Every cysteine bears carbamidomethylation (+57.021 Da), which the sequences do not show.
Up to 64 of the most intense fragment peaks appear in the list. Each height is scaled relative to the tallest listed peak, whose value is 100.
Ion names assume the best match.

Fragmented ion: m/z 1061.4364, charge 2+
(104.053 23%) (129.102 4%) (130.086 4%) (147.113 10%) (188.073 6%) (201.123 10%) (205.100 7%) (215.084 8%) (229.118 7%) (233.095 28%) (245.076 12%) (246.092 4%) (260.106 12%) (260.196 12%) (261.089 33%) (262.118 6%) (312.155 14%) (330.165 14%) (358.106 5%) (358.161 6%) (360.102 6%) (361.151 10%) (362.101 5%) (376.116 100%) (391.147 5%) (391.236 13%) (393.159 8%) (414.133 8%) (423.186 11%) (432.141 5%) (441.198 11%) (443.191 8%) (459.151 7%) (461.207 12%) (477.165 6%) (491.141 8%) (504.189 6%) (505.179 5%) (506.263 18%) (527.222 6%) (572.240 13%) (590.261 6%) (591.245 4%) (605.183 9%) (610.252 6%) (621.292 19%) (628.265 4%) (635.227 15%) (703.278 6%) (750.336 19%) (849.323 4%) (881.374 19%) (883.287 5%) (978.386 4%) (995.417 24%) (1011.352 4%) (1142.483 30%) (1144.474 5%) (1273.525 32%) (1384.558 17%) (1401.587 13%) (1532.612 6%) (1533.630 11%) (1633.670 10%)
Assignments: 147.113 is y1, 260.196 is y2, 391.236 is y3, 506.263 is y4, 621.292 is y5, 750.336 is y6, 881.374 is y7, 995.417 is y8, 1142.483 is y9, 1273.525 is y10, 1401.587 is y11, 1532.612 is y12, 1633.670 is y13, 261.089 is b2, 376.116 is b3, 129.102 is y1-H2O, 130.086 is y1-NH3, 978.386 is y8-NH3, 628.265 is y10-H2O^2, 1384.558 is y11-NH3, 358.106 is b3-H2O, 572.240 is b5-H2O, 703.278 is b6-H2O, 233.095 is a2, 201.123 is internal DL-CO, 229.118 is internal DL, 245.076 is internal ED, 246.092 is internal NM, 260.106 is internal MQ, 262.118 is internal FN, 312.155 is internal DLT-H2O, 330.165 is internal DLT, 358.161 is internal EDL, 360.102 is internal EDD, 361.151 is internal TMQ, 362.101 is internal DDM, 391.147 is internal MQM, 393.159 is internal MFN, 461.207 is internal DLTM, 491.141 is internal MEDD, 104.053 is imm(M)
Assignment: MEDLTMQMFNMEDDMLK (secure)
Molecular formula: C87H140N20O31S5
Monoisotopic mass: 2120.8597 Da
Mass error: -0.7 ppm
Explained intensity: 79%
Cleavages seen: 15 of 16
Measured neutral mass: 2120.858 Da

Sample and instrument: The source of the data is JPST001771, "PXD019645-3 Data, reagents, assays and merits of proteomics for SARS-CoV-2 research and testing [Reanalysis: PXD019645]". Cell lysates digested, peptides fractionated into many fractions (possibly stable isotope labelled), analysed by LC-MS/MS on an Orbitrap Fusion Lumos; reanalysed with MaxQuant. Conditions of this sample: material: cells. Protein digestion was performed with trypsin. The instrument in this experiment was Orbitrap Fusion Lumos.